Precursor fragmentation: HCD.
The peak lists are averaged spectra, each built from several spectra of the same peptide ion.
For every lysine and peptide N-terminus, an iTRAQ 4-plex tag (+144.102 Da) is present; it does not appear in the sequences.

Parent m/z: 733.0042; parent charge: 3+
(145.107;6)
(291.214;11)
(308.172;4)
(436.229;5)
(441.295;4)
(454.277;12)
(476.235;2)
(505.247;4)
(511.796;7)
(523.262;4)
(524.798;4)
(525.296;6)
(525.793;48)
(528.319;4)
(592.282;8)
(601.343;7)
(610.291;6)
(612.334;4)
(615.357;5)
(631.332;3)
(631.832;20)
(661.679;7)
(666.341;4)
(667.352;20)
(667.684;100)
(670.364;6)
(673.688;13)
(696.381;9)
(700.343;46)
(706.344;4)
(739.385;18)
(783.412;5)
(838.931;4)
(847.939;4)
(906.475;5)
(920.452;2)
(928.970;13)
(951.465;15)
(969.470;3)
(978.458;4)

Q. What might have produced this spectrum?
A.
  YQSSPAKPDS[Phospho]S[Phospho]FYK (prob. 0.95)

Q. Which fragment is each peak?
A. 145.107 = whole tag | 291.214 = y1 | 308.172 = b1 | 436.229 = b2 | 441.295 = internal PAK | 454.277 = y2 | 505.247 = b3-H2O | 523.262 = b3 | 525.793 = b7 2+ | 528.319 = internal SPAK | 592.282 = b4-H2O | 601.343 = y3 | 610.291 = b4 | 631.832 = b9 2+ | 666.341 = b10-H3PO4 2+ | 670.364 = y4-H3PO4 | 700.343 = precursor-H3PO4 3+

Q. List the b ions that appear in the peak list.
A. b1, b2, b3, b4, b7 and b9.

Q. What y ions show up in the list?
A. y1, y2 and y3.